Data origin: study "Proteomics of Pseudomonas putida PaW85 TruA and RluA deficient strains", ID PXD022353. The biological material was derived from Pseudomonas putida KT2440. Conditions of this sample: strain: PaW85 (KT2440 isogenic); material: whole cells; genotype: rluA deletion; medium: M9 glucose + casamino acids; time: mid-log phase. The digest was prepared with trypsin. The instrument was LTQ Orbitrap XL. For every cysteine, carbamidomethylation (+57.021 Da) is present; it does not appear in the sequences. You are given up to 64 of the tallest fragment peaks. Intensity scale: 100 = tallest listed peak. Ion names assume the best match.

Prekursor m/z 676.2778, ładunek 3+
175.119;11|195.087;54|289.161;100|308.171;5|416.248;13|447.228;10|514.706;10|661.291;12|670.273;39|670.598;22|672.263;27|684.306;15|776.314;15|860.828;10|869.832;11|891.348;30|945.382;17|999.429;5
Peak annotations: 175.12: y1 +R, 289.16: y2 +N, 661.29: y5 +QED, 776.31: y6 +D, 891.35: y7 +D, 514.71: y8(2+) +H, 672.26: y13(2+), 945.38: y18(2+), 195.09: b2 +HG, 308.17: b3 +L, 684.31: b6 +NFD, 999.43: b11, 869.83: b17(2+), 860.83: b17-H2O(2+), 670.27: precursor-H2O(3+), 670.60: precursor-NH3(3+)
Sequence: HGLNFDGGSGGHDDQEDNR 0.99
Mods: none | Error: -2.2 ppm | Cleavages seen: 10 of 18 | Observed mass: 2025.812 Da | Order not fixed by the main ion series: N4-D6, G7-G11, Q15-D17